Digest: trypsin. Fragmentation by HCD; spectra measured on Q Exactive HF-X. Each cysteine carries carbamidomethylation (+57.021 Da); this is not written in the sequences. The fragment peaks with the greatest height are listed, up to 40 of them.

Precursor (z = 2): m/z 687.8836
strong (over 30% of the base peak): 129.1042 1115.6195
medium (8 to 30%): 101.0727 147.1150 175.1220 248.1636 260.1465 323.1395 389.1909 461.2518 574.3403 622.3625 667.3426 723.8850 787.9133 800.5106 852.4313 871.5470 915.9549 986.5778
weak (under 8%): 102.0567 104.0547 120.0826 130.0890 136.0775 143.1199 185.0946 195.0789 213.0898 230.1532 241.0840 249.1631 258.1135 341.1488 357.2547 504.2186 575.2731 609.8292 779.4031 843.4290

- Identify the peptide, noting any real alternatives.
  * MKEDAILINTAR (99%)

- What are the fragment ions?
  immonium E	102.0567
immonium M	104.0547
y1	175.1220
b2	260.1465
b3	389.1909
y4	461.2518
b4	504.2186
y5	574.3403
y11^2+	622.3625
y7	800.5106
y8	871.5470
y9	986.5778
y10	1115.6195

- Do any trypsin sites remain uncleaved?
  1, namely after K2.

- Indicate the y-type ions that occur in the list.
  y1, y4, y5, y7, y8, y9, y10 and y11.